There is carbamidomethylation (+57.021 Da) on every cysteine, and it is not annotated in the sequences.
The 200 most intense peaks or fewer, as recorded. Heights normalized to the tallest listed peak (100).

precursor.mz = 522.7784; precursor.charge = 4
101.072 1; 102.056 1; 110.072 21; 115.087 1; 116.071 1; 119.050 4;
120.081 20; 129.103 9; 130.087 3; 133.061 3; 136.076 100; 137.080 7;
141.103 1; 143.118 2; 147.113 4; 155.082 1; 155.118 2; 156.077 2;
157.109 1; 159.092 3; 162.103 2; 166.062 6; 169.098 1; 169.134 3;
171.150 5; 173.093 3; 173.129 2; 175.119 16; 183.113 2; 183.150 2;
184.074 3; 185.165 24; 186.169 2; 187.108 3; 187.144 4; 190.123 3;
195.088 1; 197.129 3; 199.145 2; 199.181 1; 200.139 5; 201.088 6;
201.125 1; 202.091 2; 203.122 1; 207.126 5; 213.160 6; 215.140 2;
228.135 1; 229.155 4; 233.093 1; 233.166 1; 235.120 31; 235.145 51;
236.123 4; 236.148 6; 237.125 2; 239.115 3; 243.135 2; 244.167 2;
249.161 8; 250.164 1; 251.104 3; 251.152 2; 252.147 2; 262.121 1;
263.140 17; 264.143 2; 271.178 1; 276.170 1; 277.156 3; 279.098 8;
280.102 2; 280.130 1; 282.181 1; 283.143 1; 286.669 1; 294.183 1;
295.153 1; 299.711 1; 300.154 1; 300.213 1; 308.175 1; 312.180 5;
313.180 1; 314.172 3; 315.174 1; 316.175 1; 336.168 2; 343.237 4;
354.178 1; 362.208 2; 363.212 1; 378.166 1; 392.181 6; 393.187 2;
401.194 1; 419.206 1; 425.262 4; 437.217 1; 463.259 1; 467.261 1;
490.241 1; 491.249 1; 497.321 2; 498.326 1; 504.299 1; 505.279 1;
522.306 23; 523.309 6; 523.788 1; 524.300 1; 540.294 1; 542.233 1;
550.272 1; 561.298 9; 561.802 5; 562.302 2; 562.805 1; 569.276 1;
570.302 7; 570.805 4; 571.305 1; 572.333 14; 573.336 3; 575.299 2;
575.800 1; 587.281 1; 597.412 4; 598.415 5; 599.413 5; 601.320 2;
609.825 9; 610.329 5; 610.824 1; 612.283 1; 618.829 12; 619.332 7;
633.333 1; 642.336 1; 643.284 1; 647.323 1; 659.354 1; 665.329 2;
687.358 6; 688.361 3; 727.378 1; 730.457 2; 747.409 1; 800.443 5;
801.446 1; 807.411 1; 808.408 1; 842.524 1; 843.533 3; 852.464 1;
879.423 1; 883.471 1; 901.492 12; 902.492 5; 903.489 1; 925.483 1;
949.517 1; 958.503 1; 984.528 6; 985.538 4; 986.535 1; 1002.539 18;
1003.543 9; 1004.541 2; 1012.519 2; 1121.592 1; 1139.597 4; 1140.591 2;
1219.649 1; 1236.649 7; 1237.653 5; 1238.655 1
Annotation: 175.12 [y1 +R], 312.18 [y2 +H], 425.26 [y3 +I], 572.33 [y4 +F], 286.67 [y4^2], 687.36 [y5 +D], 800.44 [y6 +I], 901.49 [y7 +T], 1002.54 [y8 +T], 1139.60 [y9 +H], 570.30 [y9^2], 1236.65 [y10 +P], 618.83 [y10^2], 807.41 [y13^2 +YDV], 263.14 [b2 +YV], 362.21 [b3 +V], 157.11 [y1-H2O], 295.15 [y2-NH3], 984.53 [y8-H2O], 1121.59 [y9-H2O], 561.30 [y9-H2O^2], 609.83 [y10-H2O^2], 659.35 [y11-H2O^2], 235.15 [a2], 169.13 [VP-CO internal], 171.15 [VV-CO internal], 185.17 [VL-CO internal], 187.14 [TI-CO internal], 197.13 [VP internal], 199.15 [VV internal], 207.13 [PH-CO internal], 213.16 [VL internal], 215.14 [TI internal], 235.12 [PH internal], 239.12 [HT internal], 249.16 [LY-CO internal], 251.10 [YD-CO internal], 251.15 [IH internal], 277.16 [LY internal], 279.10 [YD internal], 336.17 [PHT internal], 378.17 [YDV internal], 392.18 [LYD internal], 437.22 [PHTT internal], 491.25 [VLYD internal], 665.33 [PHTTID internal], 110.07 [immonium H], 120.08 [immonium F], 136.08 [immonium Y], 137.08 [immonium Y 13C], 186.17 [VL-CO internal 13C], 236.12 [PH internal 13C], 236.15 [a2 13C], 250.16 [LY-CO internal 13C], 264.14 [b2 13C], 280.10 [YD internal 13C], 313.18 [y2 13C], 363.21 [b3 13C], 393.19 [LYD internal 13C], 561.80 [y9-H2O^2 13C], 562.30 [y9-H2O^2 13C2], 562.81 [y9-H2O^2 13C3], 570.81 [y9^2 13C], 571.31 [y9^2 13C2], 573.34 [y4 13C], 610.33 [y10-H2O^2 13C], 619.33 [y10^2 13C], 688.36 [y5 13C], 801.45 [y6 13C], 902.49 [y7 13C], 903.49 [y7 13C2], 985.54 [y8-H2O 13C], 986.54 [y8-H2O 13C2], 1003.54 [y8 13C], 1004.54 [y8 13C2], 1140.59 [y9 13C], 1237.65 [y10 13C], 1238.66 [y10 13C2]
Putative peptide: YVVLYDVPHTTIDFIHR (0.99)
Mods: none
Monoisotopic mass: 2087.0840 Da
Precursor mass error: +0.2 ppm
Matched intensity: 75%
Bonds covered: 13 of 16
Observed mass: 2087.084 Da
Order taken from the database: Y1-V2, Y5-V7

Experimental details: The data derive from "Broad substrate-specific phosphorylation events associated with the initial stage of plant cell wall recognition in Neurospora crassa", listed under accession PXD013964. Source organism: Neurospora crassa. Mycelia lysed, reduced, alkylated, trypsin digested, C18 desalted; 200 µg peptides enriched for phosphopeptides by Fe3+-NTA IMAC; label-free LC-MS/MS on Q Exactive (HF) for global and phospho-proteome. Conditions of this sample: strain: FGSC 2489; genotype: wild type; medium: Vogel's salts, pre-grown on 2% sucrose; treatment: D-xylose; dose: 2 mM; time: 2 minute. Protease for the digest: trypsin.